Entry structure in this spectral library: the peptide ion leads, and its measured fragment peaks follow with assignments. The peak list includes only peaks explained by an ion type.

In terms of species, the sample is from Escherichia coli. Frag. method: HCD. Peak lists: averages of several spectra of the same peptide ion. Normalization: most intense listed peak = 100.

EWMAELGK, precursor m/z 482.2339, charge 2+
129.102 ... 66 = y1-H2O
130.086 ... 26 = y1-NH3
147.113 ... 46 = y1
159.092 ... 26 = W immonium
186.123 ... 26 = y2-H2O
187.107 ... 8 = y2-NH3
204.134 ... 100 = y2
288.134 ... 32 = a2
298.117 ... 32 = b2-H2O
314.171 ... 6 = int. AEL
316.129 ... 6 = b2
317.218 ... 76 = y3
332.127 ... 44 = int. MAE
428.251 ... 24 = y4-H2O
429.158 ... 19 = b3-H2O
445.210 ... 4 = int. MAEL
446.261 ... 30 = y4
517.298 ... 75 = y5
648.338 ... 52 = y6
Assignment confidence: 0.99

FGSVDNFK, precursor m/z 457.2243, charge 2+
120.081 ... 100 = F immonium
129.102 ... 9 = y1-H2O
130.087 ... 5 = y1-NH3
147.113 ... 7 = y1
159.113 ... 4 = int. SV-CO
169.097 ... 2 = int. SV-H2O
177.102 ... 8 = a2
187.108 ... 2 = int. SV
202.083 ... 2 = int. DN-CO
205.097 ... 9 = b2
230.077 ... 4 = int. DN
292.131 ... 2 = b3
294.181 ... 7 = y2
329.147 ... 2 = int. VDN
359.156 ... 2 = int. GSVD
391.199 ... 2 = b4
408.224 ... 7 = y3
506.222 ... 3 = b5
523.250 ... 9 = y4
622.318 ... 3 = y5
709.353 ... 5 = y6
748.365 ... 3 = y7-H2O
749.357 ... 3 = y7-NH3
766.375 ... 10 = y7
Assignment confidence: 0.99